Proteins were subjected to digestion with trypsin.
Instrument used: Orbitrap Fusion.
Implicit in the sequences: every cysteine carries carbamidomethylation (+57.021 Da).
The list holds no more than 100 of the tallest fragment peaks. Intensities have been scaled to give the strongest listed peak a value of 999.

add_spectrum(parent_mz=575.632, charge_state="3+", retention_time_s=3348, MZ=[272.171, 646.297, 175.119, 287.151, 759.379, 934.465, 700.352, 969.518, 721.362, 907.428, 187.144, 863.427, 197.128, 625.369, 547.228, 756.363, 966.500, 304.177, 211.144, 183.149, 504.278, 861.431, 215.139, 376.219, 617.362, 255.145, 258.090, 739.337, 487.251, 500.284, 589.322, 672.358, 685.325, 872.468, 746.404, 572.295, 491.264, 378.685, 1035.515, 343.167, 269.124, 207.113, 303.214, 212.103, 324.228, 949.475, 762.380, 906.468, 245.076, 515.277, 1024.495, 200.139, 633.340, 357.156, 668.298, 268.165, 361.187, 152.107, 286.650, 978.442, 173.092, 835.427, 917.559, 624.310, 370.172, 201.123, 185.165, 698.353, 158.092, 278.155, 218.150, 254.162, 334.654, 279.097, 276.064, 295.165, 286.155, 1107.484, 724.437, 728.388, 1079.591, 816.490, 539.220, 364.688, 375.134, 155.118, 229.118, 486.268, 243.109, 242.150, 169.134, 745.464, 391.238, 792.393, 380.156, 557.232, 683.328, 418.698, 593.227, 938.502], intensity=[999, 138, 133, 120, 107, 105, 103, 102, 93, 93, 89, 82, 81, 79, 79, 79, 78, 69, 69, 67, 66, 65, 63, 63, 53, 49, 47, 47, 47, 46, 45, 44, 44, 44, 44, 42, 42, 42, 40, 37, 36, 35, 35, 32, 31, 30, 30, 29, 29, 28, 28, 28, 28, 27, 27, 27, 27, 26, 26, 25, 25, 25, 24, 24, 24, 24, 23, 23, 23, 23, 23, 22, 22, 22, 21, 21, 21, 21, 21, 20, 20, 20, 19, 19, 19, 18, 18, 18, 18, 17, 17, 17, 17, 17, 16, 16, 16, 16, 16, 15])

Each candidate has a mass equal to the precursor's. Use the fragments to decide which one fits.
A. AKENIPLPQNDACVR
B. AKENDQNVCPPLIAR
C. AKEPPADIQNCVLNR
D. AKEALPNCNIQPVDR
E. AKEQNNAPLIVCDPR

E, AKEQNNAPLIVCDPR. Match counts for b and y ions: 2 for A, 2 for B, 2 for C, 3 for D and 14 for E.

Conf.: 0.99
Explained peaks:
mz,ion
175.119,y1
272.171,y2
547.228,y4
646.297,y5
759.379,y6
872.468,y7
969.518,y8
200.139,b2
685.325,b6
343.167,b6++
756.363,b7
378.685,b7++
966.500,b9
1079.591,b10
158.092,y1-NH3
254.162,y2-H2O
255.145,y2-NH3
370.172,y3-NH3
668.298,b6-NH3
334.654,b6-NH3++
739.337,b7-NH3
418.698,b8-NH3++
949.475,b9-NH3
938.502,a9
183.149,internal PL-CO
211.144,internal PL
243.109,internal QN
276.064,internal CD
324.228,internal PLI
375.134,internal VCD
698.353,internal PLIVCD
Looks chimeric with: FRPNGQYDEIQASAK [z=3] - y2 218.150, b2 304.177, y4 376.219, y5 504.278, b5 572.295, y6 617.362, b6 700.352, y7 746.404, y8 861.431, b8 978.442, y9 1024.495, b9 1107.484